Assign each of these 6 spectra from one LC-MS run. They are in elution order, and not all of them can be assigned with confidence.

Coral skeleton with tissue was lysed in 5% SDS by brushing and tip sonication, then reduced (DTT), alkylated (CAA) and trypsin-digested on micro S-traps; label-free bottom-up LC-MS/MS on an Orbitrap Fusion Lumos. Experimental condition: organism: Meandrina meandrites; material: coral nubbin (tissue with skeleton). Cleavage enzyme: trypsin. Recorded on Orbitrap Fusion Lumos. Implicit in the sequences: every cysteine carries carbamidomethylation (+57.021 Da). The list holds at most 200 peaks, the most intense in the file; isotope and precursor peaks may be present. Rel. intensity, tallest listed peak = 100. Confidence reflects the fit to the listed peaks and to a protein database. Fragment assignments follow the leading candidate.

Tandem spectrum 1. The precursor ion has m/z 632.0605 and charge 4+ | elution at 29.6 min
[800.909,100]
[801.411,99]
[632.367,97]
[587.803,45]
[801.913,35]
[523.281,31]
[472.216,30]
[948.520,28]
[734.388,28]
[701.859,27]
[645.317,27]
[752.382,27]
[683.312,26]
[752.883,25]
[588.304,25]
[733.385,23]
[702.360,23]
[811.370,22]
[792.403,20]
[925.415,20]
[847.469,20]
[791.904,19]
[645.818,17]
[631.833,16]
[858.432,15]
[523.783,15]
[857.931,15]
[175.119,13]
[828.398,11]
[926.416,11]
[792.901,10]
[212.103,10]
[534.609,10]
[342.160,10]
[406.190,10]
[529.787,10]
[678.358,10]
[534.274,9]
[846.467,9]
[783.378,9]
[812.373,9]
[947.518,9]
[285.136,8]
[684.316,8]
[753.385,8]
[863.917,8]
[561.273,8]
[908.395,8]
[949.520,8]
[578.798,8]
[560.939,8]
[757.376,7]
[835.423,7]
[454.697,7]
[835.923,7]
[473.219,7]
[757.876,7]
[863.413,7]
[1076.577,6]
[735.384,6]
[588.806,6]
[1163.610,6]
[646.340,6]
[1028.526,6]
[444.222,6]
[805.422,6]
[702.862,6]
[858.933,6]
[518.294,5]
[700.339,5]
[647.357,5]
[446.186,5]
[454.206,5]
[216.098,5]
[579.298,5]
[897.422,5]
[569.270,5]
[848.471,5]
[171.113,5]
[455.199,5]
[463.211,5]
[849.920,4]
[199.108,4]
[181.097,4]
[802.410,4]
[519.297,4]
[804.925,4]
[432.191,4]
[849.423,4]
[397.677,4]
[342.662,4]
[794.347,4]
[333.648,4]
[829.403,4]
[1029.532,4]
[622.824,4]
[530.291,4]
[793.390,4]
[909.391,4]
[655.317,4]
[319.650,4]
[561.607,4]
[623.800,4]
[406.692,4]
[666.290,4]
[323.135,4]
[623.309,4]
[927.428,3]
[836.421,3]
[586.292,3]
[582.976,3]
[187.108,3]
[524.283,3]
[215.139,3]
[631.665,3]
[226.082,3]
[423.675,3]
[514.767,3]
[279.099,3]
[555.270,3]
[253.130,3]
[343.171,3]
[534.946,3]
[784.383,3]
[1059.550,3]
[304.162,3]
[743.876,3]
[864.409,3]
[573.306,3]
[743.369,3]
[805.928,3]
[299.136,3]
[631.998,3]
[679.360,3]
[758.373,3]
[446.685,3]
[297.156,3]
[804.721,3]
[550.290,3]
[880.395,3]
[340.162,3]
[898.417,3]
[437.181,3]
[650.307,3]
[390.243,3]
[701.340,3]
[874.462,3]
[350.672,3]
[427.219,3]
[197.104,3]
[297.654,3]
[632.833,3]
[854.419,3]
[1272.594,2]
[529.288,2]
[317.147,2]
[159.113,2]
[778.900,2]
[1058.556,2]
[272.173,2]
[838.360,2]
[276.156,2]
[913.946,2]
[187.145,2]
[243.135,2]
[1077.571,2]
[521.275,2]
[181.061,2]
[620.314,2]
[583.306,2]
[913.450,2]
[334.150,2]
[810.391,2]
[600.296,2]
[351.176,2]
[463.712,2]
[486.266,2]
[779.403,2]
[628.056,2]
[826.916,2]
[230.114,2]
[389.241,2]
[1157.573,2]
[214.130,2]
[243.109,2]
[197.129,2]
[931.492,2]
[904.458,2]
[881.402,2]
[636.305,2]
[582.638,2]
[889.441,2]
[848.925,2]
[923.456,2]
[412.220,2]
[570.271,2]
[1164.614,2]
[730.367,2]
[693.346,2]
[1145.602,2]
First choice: none found

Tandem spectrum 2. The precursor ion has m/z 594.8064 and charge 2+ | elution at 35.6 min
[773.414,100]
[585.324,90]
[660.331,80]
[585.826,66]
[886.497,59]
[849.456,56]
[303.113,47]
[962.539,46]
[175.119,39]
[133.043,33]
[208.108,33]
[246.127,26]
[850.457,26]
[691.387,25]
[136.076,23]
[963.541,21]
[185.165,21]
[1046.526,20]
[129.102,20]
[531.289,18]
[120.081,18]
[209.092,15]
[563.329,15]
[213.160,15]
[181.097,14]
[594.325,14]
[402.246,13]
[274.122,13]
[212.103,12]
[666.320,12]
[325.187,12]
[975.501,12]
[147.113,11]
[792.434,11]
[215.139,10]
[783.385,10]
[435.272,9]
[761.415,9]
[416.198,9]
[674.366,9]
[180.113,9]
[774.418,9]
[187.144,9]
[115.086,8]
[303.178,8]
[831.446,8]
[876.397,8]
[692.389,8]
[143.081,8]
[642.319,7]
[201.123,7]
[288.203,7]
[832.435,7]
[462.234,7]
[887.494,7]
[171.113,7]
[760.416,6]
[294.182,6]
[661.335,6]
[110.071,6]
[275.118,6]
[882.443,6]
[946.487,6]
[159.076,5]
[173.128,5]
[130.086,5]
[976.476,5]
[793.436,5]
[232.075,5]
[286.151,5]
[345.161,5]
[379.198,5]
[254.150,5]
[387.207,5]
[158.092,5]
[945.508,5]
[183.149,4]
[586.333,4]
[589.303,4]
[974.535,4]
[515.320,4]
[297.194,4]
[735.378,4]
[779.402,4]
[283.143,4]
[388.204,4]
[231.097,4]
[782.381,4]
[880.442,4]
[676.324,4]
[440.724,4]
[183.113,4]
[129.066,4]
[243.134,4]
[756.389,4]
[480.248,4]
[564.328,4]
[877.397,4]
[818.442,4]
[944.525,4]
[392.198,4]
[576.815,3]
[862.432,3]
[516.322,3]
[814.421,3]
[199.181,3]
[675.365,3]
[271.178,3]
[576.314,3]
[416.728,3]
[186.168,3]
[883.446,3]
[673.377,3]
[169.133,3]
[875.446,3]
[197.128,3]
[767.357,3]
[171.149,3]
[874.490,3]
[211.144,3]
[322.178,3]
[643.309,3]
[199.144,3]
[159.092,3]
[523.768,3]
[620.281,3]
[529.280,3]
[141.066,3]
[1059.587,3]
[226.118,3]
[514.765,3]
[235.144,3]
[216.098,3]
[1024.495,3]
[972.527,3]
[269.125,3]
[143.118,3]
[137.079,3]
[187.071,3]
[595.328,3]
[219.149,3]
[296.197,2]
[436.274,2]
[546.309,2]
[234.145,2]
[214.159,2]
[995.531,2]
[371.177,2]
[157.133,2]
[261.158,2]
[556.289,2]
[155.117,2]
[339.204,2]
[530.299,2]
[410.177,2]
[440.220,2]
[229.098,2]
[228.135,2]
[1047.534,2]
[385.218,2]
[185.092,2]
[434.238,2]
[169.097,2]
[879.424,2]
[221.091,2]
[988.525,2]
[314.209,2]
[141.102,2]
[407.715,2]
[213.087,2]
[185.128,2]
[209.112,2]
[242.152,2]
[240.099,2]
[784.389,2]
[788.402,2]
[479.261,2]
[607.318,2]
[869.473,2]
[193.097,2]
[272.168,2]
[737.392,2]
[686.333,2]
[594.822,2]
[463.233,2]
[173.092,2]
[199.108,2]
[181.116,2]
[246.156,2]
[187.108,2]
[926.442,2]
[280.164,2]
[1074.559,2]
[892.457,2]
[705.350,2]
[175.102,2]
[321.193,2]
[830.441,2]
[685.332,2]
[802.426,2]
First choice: no reliable match

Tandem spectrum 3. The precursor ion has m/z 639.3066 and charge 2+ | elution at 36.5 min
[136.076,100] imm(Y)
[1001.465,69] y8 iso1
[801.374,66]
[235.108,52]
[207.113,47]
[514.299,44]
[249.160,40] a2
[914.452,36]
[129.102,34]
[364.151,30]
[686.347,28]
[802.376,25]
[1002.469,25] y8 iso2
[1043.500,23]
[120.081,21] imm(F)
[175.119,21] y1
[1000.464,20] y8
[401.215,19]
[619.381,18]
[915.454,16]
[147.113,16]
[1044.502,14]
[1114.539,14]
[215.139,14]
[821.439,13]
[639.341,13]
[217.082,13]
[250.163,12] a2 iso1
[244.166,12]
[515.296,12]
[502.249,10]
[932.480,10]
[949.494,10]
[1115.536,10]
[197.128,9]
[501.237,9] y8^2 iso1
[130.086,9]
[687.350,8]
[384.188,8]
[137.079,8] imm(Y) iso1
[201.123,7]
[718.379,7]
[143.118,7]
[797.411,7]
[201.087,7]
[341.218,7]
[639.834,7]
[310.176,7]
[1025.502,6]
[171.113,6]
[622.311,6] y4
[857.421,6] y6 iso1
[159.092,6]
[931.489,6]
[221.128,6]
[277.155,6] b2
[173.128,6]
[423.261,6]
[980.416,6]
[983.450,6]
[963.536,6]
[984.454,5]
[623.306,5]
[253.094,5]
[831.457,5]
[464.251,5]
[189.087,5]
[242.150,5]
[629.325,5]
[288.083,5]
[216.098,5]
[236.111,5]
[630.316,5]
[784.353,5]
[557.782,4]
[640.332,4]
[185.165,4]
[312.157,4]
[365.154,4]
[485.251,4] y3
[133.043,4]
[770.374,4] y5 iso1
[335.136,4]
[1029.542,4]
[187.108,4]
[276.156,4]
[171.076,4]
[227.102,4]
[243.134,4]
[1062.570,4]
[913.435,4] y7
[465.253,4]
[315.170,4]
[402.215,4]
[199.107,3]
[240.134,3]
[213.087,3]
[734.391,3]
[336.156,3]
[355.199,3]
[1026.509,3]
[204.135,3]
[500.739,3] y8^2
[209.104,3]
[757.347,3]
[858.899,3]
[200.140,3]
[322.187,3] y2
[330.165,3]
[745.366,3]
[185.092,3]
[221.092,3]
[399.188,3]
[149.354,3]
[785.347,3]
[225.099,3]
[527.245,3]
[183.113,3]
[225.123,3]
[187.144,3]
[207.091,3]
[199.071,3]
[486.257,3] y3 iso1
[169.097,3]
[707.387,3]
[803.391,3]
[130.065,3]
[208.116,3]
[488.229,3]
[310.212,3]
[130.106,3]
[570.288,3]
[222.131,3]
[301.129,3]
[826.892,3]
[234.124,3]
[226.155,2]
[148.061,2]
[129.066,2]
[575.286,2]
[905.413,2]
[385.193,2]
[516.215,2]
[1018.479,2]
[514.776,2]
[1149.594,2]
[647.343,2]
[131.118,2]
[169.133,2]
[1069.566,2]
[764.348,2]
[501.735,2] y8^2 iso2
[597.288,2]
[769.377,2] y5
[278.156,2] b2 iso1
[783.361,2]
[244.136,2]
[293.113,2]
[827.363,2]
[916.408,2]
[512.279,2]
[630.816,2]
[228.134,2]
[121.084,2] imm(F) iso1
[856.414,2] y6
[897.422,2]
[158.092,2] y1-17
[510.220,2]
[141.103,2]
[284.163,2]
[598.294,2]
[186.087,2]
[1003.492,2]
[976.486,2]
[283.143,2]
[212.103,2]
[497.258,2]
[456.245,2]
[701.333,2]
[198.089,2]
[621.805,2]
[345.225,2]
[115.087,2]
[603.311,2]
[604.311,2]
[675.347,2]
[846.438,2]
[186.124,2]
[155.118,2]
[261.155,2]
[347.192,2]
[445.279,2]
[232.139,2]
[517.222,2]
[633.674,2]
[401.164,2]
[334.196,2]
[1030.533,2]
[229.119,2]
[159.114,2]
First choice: YISGSFHYFR picked at isotope +1
Reliability: about even, 45%

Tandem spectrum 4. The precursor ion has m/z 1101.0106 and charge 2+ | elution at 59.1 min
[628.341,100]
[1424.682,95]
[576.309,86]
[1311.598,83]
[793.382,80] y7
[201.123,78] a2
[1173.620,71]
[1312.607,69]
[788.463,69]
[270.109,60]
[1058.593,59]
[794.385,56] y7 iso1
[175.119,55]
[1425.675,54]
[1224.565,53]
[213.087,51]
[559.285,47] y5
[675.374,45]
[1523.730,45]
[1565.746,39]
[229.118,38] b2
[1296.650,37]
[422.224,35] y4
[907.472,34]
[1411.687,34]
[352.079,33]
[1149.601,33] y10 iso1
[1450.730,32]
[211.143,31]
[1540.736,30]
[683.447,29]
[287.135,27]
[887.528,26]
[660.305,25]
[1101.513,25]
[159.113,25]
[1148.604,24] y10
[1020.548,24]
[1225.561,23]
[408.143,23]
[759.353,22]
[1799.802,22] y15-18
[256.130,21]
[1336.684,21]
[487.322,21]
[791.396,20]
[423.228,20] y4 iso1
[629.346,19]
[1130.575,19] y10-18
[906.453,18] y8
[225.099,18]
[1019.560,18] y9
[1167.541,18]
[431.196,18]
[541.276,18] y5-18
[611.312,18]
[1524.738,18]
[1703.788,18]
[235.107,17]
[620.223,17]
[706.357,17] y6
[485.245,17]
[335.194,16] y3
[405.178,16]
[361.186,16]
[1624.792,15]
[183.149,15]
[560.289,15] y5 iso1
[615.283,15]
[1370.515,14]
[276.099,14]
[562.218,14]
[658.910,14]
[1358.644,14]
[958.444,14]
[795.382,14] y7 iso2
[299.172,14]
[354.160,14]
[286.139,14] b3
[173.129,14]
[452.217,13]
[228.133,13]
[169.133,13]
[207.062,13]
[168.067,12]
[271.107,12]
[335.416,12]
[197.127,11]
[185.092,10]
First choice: DLGPDYEDFELISFHSTSK picked at isotope +1
Reliability: almost certain, 99%
Calculated monoisotopic mass: 2199.0008 Da

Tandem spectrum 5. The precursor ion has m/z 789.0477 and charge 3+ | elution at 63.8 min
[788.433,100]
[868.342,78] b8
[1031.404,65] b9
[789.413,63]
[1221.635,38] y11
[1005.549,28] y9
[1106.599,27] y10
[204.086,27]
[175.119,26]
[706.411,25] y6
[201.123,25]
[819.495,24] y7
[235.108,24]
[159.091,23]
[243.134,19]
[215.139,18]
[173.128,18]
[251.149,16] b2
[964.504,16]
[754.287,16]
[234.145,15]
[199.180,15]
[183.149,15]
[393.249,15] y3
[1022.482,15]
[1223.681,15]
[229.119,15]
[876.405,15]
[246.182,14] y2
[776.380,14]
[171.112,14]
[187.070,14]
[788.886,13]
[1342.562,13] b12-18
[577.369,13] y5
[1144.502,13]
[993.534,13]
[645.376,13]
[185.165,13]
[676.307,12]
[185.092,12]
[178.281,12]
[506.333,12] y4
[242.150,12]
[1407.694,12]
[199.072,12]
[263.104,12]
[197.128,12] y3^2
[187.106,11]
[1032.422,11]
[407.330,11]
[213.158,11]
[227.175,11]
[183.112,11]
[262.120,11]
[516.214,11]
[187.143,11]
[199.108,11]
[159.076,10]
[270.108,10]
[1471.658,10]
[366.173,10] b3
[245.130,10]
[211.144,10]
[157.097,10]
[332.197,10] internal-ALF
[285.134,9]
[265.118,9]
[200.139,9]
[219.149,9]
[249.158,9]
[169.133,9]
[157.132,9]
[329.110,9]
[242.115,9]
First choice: LHDTN(+0.98)GDNYLDTGELEALFVK
Reliability: highly likely, 85%
Alternative assignments: LHDTNGDN(+0.98)YLDTGELEALFVK - less likely, 5%
Calculated monoisotopic mass: 2364.1121 Da

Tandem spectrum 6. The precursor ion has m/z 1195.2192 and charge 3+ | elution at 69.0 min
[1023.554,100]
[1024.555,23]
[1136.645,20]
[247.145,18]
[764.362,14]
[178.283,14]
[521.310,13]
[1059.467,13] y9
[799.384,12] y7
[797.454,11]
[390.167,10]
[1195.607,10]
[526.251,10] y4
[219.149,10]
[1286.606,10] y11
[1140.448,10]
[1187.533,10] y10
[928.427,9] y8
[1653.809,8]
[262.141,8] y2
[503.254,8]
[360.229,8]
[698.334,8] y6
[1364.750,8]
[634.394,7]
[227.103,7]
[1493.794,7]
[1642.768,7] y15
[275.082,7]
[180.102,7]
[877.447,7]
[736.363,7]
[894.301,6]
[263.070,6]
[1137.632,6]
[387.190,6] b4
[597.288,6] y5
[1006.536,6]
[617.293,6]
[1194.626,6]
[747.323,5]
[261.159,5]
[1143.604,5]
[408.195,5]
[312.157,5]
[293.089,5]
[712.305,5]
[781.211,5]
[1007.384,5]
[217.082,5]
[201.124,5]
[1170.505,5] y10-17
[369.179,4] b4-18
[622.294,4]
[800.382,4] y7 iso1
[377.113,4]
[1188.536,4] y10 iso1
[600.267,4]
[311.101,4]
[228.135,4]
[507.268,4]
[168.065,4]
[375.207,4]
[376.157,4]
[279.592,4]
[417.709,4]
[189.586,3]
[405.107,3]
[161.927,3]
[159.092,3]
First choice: GIDTLEDVGCFGLTELGYGNNAVQMETTATYDK picked at isotope +1
Reliability: highly likely, 85%
Calculated monoisotopic mass: 3581.6178 Da